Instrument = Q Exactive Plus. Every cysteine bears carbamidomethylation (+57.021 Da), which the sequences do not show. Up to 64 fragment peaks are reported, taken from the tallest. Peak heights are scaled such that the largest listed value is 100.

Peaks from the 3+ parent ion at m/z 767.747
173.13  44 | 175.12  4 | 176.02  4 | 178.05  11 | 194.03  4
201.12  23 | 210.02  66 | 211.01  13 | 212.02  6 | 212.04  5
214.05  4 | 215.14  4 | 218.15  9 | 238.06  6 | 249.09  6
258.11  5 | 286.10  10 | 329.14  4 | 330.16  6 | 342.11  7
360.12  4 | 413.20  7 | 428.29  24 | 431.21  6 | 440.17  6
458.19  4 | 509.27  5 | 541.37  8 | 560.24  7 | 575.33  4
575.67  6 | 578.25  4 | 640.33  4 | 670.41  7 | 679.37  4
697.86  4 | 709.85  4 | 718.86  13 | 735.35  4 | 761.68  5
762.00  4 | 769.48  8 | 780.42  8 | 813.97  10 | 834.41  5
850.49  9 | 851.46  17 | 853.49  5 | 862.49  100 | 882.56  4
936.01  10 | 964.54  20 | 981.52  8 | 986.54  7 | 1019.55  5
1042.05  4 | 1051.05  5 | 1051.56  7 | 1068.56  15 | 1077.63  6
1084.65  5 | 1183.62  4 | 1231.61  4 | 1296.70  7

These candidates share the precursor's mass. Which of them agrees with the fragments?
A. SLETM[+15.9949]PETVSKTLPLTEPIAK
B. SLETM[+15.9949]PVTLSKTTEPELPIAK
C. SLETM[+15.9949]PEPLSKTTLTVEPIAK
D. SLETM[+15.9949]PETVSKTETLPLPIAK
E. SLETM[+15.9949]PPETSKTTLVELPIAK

Choose E, SLETM[+15.9949]PPETSKTTLVELPIAK.

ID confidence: 99%
Identified fragments: 862.49 -> y16²⁺, 173.13 -> a2, 428.29 -> y4, 201.12 -> b2, 813.97 -> y15²⁺, 936.01 -> y17²⁺, 218.15 -> y2, 769.48 -> y7, 541.37 -> y5, 1051.56 -> y19²⁺ M+1, 670.41 -> y6, 560.24 -> b5-H2O, 413.20 -> b4-H2O, 986.54 -> y18²⁺, 431.21 -> b4, 249.09 -> internal-TM[+15.9949], 330.16 -> b3, 853.49 -> y16-H2O²⁺, 1084.65 -> y10, 1051.05 -> y19²⁺, 578.25 -> b5, 882.56 -> y8, 640.33 -> internal-PPETSK, 215.14 -> internal-TL, 1042.05 -> y19-H2O²⁺